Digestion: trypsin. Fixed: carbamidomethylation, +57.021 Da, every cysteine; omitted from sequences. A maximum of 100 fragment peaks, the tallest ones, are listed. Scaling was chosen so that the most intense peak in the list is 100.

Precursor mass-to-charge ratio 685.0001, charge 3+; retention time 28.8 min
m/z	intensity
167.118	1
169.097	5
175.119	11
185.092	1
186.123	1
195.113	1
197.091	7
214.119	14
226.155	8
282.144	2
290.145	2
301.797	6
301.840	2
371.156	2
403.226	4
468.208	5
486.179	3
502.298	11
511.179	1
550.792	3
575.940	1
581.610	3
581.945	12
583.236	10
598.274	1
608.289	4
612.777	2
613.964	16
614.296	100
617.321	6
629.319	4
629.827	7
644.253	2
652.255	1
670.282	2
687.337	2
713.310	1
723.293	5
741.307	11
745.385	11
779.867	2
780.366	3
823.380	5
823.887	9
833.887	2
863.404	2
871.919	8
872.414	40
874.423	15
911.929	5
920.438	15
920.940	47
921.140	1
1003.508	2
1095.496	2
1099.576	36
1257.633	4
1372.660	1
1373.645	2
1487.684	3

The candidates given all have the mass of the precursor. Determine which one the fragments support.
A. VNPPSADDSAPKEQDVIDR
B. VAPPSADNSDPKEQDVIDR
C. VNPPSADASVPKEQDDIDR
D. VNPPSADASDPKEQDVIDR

Candidate A. Looking at matched b and y ions, we get 17 for A, 8 for B, 10 for C and 15 for D.

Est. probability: 0.99
Interpreted peaks:
mz,ion
175.119,y1
186.123,a2
197.091,b2-NH3
214.119,b2
282.144,int(PPS)
290.145,y2
371.156,int(PSAD)
403.226,y3
468.208,int(PPSAD)
486.179,int(PSADD)
502.298,y4
581.610,y16^3+
583.236,int(PPSADD)
613.964,y17^3+
617.321,y5
629.319,y11^2+
745.385,y6
779.867,y14^2+
823.380,y15^2+
823.887,y15^2+ M+1
863.404,y16-NH3^2+
871.919,y16^2+
874.423,y7
911.929,y17-NH3^2+
920.438,y17^2+
1099.576,y9
1257.633,y11
1372.660,y12
1487.684,y13